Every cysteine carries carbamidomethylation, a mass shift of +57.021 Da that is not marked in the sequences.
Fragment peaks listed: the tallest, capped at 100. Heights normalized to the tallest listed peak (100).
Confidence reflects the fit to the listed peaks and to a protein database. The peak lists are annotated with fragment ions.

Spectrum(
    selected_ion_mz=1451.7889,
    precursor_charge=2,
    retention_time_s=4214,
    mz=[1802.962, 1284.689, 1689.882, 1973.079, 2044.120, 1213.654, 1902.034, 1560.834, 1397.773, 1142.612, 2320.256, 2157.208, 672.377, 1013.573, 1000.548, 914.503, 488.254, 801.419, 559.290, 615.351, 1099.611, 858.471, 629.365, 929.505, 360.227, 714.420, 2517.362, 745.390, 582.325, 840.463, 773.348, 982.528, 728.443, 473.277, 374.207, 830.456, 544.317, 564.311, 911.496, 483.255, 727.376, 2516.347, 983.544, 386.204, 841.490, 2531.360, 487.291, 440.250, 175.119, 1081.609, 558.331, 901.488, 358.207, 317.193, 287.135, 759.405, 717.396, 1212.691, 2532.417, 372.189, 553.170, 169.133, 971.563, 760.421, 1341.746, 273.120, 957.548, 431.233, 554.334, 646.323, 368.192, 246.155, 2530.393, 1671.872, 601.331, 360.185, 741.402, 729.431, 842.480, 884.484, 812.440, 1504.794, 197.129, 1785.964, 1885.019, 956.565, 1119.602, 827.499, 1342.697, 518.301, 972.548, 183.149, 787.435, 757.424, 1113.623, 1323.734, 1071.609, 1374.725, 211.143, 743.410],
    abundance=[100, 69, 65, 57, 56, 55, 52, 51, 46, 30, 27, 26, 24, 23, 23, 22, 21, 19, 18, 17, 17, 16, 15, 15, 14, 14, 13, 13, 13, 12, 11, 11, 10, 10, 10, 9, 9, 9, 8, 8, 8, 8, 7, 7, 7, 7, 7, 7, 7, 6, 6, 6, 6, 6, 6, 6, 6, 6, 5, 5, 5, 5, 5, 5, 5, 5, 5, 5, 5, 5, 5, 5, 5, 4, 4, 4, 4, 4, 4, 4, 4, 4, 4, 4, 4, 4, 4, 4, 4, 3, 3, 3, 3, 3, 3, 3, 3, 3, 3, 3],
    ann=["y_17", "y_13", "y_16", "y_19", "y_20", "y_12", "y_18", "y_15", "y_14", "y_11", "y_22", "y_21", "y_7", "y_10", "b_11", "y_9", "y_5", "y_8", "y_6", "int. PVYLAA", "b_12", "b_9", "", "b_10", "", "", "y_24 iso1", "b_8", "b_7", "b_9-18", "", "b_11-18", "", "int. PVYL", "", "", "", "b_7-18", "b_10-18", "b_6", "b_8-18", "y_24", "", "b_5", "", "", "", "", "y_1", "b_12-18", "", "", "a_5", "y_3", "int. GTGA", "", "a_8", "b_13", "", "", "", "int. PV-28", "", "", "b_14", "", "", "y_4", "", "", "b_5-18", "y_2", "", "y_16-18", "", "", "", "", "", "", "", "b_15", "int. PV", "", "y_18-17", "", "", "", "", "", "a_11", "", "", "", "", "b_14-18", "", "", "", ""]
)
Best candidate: VGTGAPVYLAAVLEYLAAEVLELAGNAAR with an M+1 precursor - 0.95
Mods: none; Calculated monoisotopic mass: 2900.5648 Da; Observed mass: 2901.563 Da (M+1 peak); Stretches of unproven order: V1-A5

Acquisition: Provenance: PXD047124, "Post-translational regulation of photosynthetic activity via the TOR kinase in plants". Organism of origin: Nicotiana benthamiana. Sample conditions: material: leaf; treatment: AZD-8055 (TOR inhibitor); dose: 10 µM. Enzymatic digestion was performed using trypsin. For these measurements the instrument was Q Exactive and fragmentation was done by HCD.